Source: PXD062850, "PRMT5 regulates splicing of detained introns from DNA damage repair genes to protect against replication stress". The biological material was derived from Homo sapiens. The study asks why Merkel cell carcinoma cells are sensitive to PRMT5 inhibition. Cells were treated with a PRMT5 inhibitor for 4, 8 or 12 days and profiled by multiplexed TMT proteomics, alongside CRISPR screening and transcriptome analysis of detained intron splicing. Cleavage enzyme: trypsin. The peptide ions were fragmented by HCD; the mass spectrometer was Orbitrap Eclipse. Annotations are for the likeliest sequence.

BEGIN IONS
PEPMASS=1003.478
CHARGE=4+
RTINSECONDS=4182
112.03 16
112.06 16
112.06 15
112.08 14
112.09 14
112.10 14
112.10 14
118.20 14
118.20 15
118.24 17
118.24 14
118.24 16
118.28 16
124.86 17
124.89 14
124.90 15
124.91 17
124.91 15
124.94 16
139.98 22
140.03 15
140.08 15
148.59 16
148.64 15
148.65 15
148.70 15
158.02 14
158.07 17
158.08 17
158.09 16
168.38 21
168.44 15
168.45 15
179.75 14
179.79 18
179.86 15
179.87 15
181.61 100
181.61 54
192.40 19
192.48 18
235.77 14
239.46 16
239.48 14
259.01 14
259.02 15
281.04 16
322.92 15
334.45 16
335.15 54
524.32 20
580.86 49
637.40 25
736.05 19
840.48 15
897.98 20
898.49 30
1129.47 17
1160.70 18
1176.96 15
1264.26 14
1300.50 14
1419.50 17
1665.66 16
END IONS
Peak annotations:
335.15: y2
1129.47: y9
1665.66: y13
524.32: b7++
1160.70: b8
580.86: b8++
637.40: b9++
840.48: b13++
897.98: b14++
158.09: y1-NH3
898.49: b14++ M+1
Hits:
1) [TMTpro]-RPYGVGLLIAGYDDM[Oxidation]GPHIFQTC[Carbamidomethyl]PSANYFDC[Carbamidomethyl]R | 0.90
Modified residues: a TMTpro tag on the N-terminus, oxidation on M15, carbamidomethylation on C23 and carbamidomethylation on C31
Calculated monoisotopic mass: 4009.8874 Da
Bonds covered: 8 of 31
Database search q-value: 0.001
Species: Homo sapiens
Measured neutral mass: 4009.883 Da